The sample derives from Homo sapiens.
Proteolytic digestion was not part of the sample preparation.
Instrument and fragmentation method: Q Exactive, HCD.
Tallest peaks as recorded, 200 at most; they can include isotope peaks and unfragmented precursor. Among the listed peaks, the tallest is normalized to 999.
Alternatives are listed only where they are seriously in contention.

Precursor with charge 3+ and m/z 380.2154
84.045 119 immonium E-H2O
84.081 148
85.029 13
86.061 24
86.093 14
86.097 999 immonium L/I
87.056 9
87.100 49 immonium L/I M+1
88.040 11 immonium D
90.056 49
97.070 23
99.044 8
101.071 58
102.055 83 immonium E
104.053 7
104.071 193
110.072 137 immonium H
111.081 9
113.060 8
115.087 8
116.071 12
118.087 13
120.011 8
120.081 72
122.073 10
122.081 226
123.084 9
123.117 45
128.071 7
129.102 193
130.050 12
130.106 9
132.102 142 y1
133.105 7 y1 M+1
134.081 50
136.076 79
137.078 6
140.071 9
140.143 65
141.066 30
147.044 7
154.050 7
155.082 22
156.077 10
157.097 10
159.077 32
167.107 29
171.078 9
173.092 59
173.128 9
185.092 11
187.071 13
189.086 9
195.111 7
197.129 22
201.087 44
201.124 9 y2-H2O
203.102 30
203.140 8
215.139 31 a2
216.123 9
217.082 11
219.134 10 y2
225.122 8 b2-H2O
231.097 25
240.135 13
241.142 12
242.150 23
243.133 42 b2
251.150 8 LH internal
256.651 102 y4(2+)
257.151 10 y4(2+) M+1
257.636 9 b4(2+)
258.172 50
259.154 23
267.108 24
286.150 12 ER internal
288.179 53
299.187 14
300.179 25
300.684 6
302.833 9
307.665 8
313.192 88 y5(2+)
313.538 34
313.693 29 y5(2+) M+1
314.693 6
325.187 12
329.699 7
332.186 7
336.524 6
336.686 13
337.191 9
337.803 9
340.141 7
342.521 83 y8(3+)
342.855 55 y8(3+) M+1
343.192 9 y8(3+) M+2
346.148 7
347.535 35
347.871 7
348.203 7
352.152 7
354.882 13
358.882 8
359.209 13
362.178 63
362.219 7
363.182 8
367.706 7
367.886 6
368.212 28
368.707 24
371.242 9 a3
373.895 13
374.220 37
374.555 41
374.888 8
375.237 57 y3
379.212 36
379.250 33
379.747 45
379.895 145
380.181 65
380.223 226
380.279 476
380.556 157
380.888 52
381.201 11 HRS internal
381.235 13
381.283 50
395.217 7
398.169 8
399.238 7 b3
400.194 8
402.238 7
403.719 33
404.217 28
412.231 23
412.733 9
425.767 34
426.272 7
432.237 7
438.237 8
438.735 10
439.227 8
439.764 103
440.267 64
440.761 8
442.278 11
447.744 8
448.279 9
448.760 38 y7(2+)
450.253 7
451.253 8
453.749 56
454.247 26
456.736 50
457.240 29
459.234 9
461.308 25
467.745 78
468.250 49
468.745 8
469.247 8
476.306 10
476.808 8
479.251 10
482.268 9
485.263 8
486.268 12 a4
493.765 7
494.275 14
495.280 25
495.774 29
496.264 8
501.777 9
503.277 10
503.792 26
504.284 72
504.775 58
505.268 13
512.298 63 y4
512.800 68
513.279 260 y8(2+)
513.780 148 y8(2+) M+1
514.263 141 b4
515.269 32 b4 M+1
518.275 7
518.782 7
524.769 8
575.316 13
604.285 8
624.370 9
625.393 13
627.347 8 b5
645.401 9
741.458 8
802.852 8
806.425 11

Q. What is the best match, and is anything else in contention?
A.
1) IERDLHRSL	99%